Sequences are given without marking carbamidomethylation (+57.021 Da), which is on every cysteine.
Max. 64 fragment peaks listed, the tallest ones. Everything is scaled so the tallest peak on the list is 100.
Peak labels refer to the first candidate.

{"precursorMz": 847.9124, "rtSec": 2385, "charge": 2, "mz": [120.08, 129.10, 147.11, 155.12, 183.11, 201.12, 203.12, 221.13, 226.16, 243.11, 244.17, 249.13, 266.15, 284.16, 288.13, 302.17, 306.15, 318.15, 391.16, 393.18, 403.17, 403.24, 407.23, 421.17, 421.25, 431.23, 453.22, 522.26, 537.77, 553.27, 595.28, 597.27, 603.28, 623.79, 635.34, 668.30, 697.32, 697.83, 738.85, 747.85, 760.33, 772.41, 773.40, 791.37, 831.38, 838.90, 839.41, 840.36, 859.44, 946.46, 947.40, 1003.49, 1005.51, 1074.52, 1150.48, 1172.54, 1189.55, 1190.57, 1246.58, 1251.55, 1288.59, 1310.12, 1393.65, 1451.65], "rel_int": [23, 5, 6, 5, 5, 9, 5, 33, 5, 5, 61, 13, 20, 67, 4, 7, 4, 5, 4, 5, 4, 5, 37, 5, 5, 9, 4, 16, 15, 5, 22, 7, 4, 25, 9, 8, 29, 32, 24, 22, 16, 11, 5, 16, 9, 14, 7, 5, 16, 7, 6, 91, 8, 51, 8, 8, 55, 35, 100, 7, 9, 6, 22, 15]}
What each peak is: imm. F 120.08 | y1-H2O 129.10 | y1 147.11 | b2-H2O 183.11 | b2 201.12 | internal-TF-CO 221.13 | y2-H2O 226.16 | y2 244.17 | internal-TF 249.13 | b3-H2O 284.16 | b3 302.17 | internal-TFG 306.15 | internal-FGN(deam)A 391.16 | internal-STFG 393.18 | y3 407.23 | internal-TFGN(deam) 421.17 | b4-H2O 431.23 | internal-SHLD 453.22 | y4 522.26 | y10++ 537.77 | y11++ 595.28 | b6-H2O 603.28 | y12++ 623.79 | y5 635.34 | y13++ 697.32 | y13++ iso1 697.83 | y14-H2O++ 738.85 | y14++ 747.85 | y6 772.41 | y15++ 791.37 | precursor-H2O++ 838.90 | y7 859.44 | y8 946.46 | y9 1003.49 | y10 1074.52 | y11-NH3 1172.54 | y11 1189.55 | y12 1246.58 | b13 1288.59 | y13 1393.65 | b14 1451.65
Top candidate: LSTFGN(deam)AGSSHLDYPK
Confidence: 0.99
Alternatives: -
PTMs: deamidation on N6; Monoisotopic mass: 1693.7948 Da; Cleavages seen: 15 of 15; Organism: Homo sapiens; Precursor neutral mass: 1693.810 Da

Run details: Derived from Homo sapiens. Protease used: trypsin. The experiment used HCD for fragmentation.